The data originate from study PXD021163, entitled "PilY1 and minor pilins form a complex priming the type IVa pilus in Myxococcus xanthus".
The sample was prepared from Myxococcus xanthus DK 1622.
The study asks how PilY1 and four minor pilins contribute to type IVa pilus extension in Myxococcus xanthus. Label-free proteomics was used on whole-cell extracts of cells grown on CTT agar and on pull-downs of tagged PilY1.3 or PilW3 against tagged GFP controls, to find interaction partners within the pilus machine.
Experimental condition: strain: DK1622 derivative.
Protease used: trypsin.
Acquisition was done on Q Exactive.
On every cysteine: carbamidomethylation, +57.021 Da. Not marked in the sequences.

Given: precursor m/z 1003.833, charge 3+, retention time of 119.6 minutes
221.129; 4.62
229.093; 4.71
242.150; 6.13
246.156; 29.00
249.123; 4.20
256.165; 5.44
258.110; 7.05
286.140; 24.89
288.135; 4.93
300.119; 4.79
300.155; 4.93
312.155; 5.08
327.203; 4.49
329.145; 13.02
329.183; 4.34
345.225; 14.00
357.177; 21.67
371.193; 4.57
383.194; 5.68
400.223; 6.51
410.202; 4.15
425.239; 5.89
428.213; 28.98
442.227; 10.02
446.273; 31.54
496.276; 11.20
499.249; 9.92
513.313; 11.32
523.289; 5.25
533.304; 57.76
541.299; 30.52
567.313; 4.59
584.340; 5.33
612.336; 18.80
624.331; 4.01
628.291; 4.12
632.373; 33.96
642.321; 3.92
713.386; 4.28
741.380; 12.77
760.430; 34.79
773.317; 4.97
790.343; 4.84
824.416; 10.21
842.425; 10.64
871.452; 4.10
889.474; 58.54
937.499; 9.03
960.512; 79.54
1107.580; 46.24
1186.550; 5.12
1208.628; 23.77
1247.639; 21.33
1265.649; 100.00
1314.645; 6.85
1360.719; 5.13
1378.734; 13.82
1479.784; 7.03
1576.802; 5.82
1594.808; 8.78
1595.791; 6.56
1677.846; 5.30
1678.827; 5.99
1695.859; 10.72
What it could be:
1) GEVAALAETINNMTDTLGTFAEQVSTVAR	0.99
Modifications: none; Elemental formula: C127H209N35O47S; Calculated monoisotopic mass: 3008.4761 Da; Matched intensity: 88%; Bonds covered: 22 of 28; Organism: Myxococcus xanthus; Order not shown by the fragments: G1-V3, I10-M13, A28-R29
Interpreted peaks: {"246.16": "y2", "345.23": "y3", "446.27": "y4", "533.30": "y5", "632.37": "y6", "760.43": "y7", "889.47": "y8", "960.51": "y9", "1107.58": "y10", "1208.63": "y11", "1265.65": "y12", "1378.73": "y13", "1479.78": "y14", "1594.81": "y15", "1695.86": "y16", "286.14": "b3", "357.18": "b4", "428.21": "b5", "541.30": "b6", "612.34": "b7", "741.38": "b8", "842.43": "b9", "1314.65": "b13", "1247.64": "y12-18", "1360.72": "y13-18", "1576.80": "y15-18", "1677.85": "y16-18", "1678.83": "y16-17", "410.20": "b5-18", "523.29": "b6-18", "824.42": "b9-18", "937.50": "b10-18", "329.18": "a4", "584.34": "a7", "713.39": "a8", "221.13": "internal TF-28", "229.09": "internal NN", "242.15": "internal VAA", "249.12": "internal TF", "256.17": "internal AAL", "258.11": "internal EQ", "300.16": "internal EVA", "327.20": "internal AALA", "329.15": "internal AEQ", "371.19": "internal EVAA"}